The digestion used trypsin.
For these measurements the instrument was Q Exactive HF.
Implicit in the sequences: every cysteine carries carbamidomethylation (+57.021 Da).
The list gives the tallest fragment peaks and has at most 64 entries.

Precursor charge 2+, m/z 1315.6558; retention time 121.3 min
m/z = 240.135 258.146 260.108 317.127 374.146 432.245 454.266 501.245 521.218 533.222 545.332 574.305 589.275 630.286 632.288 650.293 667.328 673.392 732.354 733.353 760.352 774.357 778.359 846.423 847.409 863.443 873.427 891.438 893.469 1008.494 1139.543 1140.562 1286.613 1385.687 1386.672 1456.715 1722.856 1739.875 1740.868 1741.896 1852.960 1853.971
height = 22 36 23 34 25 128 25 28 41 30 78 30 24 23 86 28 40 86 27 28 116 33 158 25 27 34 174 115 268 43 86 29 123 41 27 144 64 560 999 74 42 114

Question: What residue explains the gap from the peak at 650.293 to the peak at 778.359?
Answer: Observed 128.066, residue mass 128.059, matched to glutamine (Q).

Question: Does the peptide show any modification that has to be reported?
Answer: No, none to report.

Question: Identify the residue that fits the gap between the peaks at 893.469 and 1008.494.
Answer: The step is 115.025; aspartate (D) has residue mass 115.027 and matches it.

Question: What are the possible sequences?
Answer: VGTFGGMQIPSVAVFMDGYQLGVEK (very high, 99%)

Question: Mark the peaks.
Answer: 240.135 is b3-H2O | 258.146 is b3 | 260.108 is int. MQ | 317.127 is int. GMQ | 432.245 is y4 | 454.266 is int. PSVAV | 501.245 is b6-H2O | 545.332 is y5 | 632.288 is b7-H2O | 650.293 is b7 | 673.392 is y6 | 760.352 is b8-H2O | 778.359 is b8 | 863.443 is a9 | 873.427 is b9-H2O | 891.438 is b9 | 893.469 is y8 | 1008.494 is y9 | 1139.543 is y10 | 1286.613 is y11 | 1385.687 is y12 | 1456.715 is y13 | 1722.856 is y16-NH3 | 1739.875 is y16 | 1740.868 is y16 13C | 1852.960 is y17